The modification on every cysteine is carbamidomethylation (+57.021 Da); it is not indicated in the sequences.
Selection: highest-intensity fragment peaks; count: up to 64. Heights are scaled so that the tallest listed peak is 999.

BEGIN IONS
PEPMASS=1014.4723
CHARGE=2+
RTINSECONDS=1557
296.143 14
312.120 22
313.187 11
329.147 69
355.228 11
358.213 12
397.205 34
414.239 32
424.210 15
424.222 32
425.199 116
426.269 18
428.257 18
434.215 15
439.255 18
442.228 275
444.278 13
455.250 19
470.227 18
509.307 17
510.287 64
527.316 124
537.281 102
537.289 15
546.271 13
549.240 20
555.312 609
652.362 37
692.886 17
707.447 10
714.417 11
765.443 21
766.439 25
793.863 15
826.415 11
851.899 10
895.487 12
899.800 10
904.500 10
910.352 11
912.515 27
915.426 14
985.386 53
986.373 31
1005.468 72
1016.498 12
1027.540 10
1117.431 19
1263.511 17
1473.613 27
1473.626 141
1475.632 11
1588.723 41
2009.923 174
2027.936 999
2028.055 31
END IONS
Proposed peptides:
- QAELLPIFMGM(ox)MTDMQR (0.55)
- QAELLPIFMGMM(ox)TDMQR (0.40)
Protein match: Mucin-associated surface protein (MASP) (Amuc_0866, B2UQG4); Residues: 120-136; Species: Akkermansia muciniphila; Observed mass: 2026.930 Da
Ion assignments (first sequence): 434.215 is y3, 549.240 is y4, 985.386 is y8, 1263.511 is y10, 1473.626 is y12, 793.863 is y13(2+), 329.147 is b3, 442.228 is b4, 555.312 is b5, 652.362 is b6, 765.443 is b7, 912.515 is b8, 910.352 is y7-H2O, 312.120 is b3-NH3, 424.222 is b4-H2O, 425.199 is b4-NH3, 895.487 is b8-NH3, 527.316 is a5, 1005.468 is precursor-H2O(2+), 2027.936 is precursor, 358.213 is PIF internal, 546.271 is PIFMG internal

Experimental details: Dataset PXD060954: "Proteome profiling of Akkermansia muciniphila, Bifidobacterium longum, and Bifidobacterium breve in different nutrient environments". Source organism: Akkermansia muciniphila ATCC BAA-835. Enzyme: trypsin. Spectrometer: timsTOF Pro.